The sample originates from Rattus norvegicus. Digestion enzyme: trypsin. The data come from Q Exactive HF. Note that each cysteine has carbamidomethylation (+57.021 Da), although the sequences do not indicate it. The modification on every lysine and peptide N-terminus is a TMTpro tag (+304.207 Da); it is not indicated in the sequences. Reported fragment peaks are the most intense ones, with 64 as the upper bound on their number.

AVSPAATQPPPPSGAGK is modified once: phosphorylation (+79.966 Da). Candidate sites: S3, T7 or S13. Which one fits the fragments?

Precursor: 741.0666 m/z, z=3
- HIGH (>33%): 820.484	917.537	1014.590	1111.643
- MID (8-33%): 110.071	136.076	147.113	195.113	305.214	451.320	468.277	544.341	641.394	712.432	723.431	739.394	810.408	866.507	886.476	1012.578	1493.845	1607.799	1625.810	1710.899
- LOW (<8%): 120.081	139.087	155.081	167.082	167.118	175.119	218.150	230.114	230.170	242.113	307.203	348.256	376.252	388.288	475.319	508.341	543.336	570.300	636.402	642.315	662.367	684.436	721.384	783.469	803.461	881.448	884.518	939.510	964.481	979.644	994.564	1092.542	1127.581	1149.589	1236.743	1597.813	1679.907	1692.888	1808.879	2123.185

The site is S3: AVS[+79.9663]PAATQPPPPSGAGK. The site that agrees with b3 at 642.315, b5 at 810.408 and b6 at 881.448 is S3 and not T7. The fragment evidence, y7 at 917.537, y8 at 1014.590 and y9 at 1111.643, agrees with S3 but not with S13.

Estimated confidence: firm
Fragment assignments:
- PP-CO internal, 167.118
- PP internal, 195.113
- TQ internal, 230.114
- PSG internal, 242.113
- cleaved tag, 305.214
- a1, 348.256
- b1, 376.252
- y1, 451.320
- b2, 475.319
- y2, 508.341
- b3-H3PO4, 544.341
- y4, 636.402
- b4-H3PO4, 641.394
- b3, 642.315
- y11-NH3^2+, 662.367
- b5-H3PO4, 712.432
- y5, 723.431
- b6-H3PO4, 783.469
- y6-NH3, 803.461
- b5, 810.408
- y6, 820.484
- b6, 881.448
- b7-H3PO4, 884.518
- y7, 917.537
- b7-H2O, 964.481
- b8-H3PO4, 1012.578
- y8, 1014.590
- b8-H2O, 1092.542
- y9, 1111.643